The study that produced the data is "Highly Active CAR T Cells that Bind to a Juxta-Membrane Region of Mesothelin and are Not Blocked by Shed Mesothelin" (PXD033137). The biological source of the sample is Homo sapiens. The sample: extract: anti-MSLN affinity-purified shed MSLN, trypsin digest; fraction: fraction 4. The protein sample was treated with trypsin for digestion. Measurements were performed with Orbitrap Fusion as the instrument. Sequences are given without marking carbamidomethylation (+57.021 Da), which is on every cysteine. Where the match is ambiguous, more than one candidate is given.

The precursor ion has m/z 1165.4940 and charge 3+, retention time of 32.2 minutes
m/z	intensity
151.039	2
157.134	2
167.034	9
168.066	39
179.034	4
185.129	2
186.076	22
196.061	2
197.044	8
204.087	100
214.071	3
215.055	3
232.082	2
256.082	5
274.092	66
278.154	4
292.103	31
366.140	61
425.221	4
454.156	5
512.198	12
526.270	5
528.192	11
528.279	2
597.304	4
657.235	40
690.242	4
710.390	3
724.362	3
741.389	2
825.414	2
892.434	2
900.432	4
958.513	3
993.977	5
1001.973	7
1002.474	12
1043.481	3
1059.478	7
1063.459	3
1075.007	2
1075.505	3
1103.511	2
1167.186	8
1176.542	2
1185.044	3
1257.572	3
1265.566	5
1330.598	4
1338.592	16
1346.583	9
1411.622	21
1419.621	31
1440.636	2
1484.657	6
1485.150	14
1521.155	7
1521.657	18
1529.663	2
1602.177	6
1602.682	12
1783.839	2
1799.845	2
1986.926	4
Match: ALSQQN(+1694.60)VSM(+15.99)DLATFMK 90%
PTMs: an N-glycan of composition HexNAc3Hex4Fuc1NeuAc1 on N6 and oxidation on M9
Molecular formula: C141H232N24O73S2
Error: -0.6 ppm
Matched intensity: 68%
Bonds covered: 9 of 15
From protein: Mesothelin (MSLN, Q13421)
Residues: 518-533
Precursor neutral mass: 3493.460 Da
What each peak is:
- oxonium HexNAc, 204.087
- oxonium NeuAc-H2O, 274.092
- oxonium HexHexNAc, 366.140
- oxonium HexHexNAcNeuAc, 657.235
- oxonium HexNAc-2H2O, 168.066
- oxonium NeuAc, 292.103
- oxonium HexNAc-H2O, 186.076
- Y1 2+ M+1, 1002.474
- oxonium HexHexNAcFuc, 512.198
- oxonium Hex2HexNAc, 528.192
- Y5 2+, 1346.583
- Y1 2+, 1001.973
- y9, 1059.478
- y4, 526.270
- Y4 2+, 1265.566
- y3, 425.221
- Y0 2+, 900.432
- y5, 597.304
- y2, 278.154
- y6, 710.390
- Y1+Fuc 2+ M+1, 1075.505
- b12-NH3, 1257.572
- b7-NH3, 724.362
- b7, 741.389
- b5, 528.279
- Y2 2+, 1103.511
- Y0, 1799.845
- y7, 825.414
- Y1+Fuc 2+, 1075.007
- a2, 157.134
- Y2+Fuc 2+, 1176.542
- b2, 185.129